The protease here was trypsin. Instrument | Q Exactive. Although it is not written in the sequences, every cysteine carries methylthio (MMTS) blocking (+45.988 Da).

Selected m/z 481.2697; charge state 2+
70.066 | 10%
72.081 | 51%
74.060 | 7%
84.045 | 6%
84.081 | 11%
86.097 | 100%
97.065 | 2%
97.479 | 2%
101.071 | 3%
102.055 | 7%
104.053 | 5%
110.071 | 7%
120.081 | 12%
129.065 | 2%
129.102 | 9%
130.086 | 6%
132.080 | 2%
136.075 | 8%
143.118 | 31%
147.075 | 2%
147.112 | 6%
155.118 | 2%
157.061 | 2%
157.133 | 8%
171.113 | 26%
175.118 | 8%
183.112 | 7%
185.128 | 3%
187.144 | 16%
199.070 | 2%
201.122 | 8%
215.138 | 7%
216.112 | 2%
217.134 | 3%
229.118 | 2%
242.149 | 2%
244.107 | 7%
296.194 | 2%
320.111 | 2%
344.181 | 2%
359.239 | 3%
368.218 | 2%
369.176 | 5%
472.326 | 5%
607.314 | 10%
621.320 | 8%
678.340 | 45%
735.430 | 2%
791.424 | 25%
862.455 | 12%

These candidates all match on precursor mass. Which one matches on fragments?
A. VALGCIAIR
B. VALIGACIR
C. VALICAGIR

Pick A, VALGCIAIR. b and y ions matched to peaks: 8 for A, 5 for B and 5 for C.

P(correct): 99%
Assigned peaks: Imm-V (72.081), Imm-L/I (86.097), a2 (143.118), internal AL-CO (157.133), b2 (171.113), y1 (175.118), internal AL (185.128), internal ALG (242.149), internal LGC (320.111), y3 (359.239), y4 (472.326), y5 (621.320), y6 (678.340), y7 (791.424), y8 (862.455)